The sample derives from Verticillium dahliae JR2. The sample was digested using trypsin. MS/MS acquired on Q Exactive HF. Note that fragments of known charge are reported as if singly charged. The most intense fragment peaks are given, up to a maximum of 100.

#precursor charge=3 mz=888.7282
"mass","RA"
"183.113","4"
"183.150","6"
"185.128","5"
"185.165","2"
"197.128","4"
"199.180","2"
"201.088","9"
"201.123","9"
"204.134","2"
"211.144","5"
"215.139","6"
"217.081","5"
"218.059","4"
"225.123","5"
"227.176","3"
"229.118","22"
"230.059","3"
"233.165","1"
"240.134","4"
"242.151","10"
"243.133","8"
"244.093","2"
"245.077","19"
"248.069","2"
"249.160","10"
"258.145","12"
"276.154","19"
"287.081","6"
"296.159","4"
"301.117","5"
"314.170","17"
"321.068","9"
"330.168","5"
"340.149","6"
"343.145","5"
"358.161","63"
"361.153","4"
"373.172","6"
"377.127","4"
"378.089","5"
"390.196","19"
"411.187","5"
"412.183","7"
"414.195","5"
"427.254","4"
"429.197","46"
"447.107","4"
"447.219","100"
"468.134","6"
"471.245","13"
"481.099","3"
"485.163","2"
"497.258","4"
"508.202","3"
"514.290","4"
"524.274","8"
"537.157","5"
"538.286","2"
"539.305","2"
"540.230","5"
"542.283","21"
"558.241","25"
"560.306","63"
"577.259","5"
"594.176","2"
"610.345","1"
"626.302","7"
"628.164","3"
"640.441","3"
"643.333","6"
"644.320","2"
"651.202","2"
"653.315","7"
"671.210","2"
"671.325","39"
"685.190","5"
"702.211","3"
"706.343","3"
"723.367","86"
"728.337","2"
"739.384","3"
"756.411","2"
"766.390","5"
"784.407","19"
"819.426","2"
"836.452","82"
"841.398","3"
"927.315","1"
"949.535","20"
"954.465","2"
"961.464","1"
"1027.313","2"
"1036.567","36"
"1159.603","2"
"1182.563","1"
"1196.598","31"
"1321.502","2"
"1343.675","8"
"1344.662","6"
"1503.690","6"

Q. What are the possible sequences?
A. IDELAELGC[Carbamidomethyl]C[Carbamidomethyl]C[Carbamidomethyl]FC[Carbamidomethyl]SILYIGNEK [firm, 99%]

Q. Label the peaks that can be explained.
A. 447.219 -> y4, 723.367 -> y6, 836.452 -> y7, 358.161 -> b3, 560.306 -> y5, 429.197 -> int(DELA), 671.325 -> b6, 1036.567 -> y9, 1196.598 -> y10, 229.118 -> b2, 542.283 -> b5, 949.535 -> y8, 245.077 -> int(DE), 390.196 -> y3, 276.154 -> y2, 784.407 -> b7, 314.170 -> int(ELA), 471.245 -> b4, 258.145 -> y2-H2O, 321.068 -> int(C[Carbamidomethyl]C[Carbamidomethyl]), 201.123 -> a2, 201.088 -> int(AE), 1343.675 -> y11, 524.274 -> b5-H2O, 243.133 -> int(EL), 653.315 -> b6-H2O, 215.139 -> int(EL-CO), 468.134 -> int(C[Carbamidomethyl]C[Carbamidomethyl]F), 643.333 -> a6, 373.172 -> y3-NH3, 1503.690 -> y12, 340.149 -> b3-H2O, 330.168 -> a3, 217.081 -> int(DE-CO), 414.195 -> int(IGNE), 225.123 -> int(EL-H2O), 378.089 -> int(GC[Carbamidomethyl]C[Carbamidomethyl]), 343.145 -> int(C[Carbamidomethyl]SI-H2O), 185.128 -> int(LA), 361.153 -> int(C[Carbamidomethyl]SI), 218.059 -> int(GC[Carbamidomethyl]), 427.254 -> int(LAEL), 296.159 -> int(ELA-H2O), 514.290 -> a5, 706.343 -> y6-NH3, 230.059 -> int(C[Carbamidomethyl]S-H2O), 227.176 -> int(IL), 481.099 -> int(C[Carbamidomethyl]C[Carbamidomethyl]C[Carbamidomethyl]), 628.164 -> int(C[Carbamidomethyl]C[Carbamidomethyl]C[Carbamidomethyl]F), 244.093 -> int(NE), 248.069 -> int(C[Carbamidomethyl]S), 199.180 -> int(IL-CO), 819.426 -> y7-NH3, 756.411 -> a7